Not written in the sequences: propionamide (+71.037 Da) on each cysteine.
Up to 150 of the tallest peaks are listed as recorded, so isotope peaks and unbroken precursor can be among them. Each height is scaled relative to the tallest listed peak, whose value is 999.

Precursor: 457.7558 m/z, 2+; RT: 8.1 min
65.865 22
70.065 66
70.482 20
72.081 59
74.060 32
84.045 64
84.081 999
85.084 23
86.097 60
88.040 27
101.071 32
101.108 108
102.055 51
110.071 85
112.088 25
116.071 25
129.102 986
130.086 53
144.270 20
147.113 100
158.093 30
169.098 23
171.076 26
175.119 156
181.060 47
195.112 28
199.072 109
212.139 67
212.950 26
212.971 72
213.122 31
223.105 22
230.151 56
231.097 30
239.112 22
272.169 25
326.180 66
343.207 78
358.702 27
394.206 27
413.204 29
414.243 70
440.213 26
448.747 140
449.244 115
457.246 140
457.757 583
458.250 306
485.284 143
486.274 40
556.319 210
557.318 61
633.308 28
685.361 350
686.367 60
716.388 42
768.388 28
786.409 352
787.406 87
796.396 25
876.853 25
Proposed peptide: KTEAAAPAR (99%)
PTMs: none
Mass error: -1.2 ppm
Intensity explained: 59%
Bond coverage: 7 of 8
Protein match: Microtubule-associated protein 4 (MAP4, P36225)
Species: Bos taurus
Observed mass: 913.497 Da
Order taken from the database: P7-A8
Labelled peaks:
  84.08 imm. K-17
  457.76 precursor^2+
  786.41 y8
  685.36 y7
  556.32 y6
  175.12 y1
  485.28 y5
  448.75 precursor-18^2+
  101.11 a1
  787.41 y8 isotope
  343.21 y3
  414.24 y4
  212.14 b2-18
  70.07 imm. P
  326.18 y3-17
  84.05 imm. E-18
  557.32 y6 isotope
  686.37 y7 isotope
  230.15 b2
  102.06 imm. E
  74.06 imm. T
  213.12 b2-17
  158.09 y1-17
  413.20 b4-17
  112.09 imm. R-17
  85.08 imm. K-17 isotope

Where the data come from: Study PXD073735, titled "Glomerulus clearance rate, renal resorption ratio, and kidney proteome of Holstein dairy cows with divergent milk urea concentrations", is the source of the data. The origin of the sample is Bos taurus. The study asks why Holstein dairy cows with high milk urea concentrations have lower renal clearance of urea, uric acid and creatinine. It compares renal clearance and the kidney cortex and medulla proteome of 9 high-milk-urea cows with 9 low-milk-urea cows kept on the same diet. Sample details: strain: German Holstein; material: kidney cortex and medulla; medium: total mixed ration, 15% crude protein. Proteolysis: trypsin. MS/MS acquired on Q Exactive HF.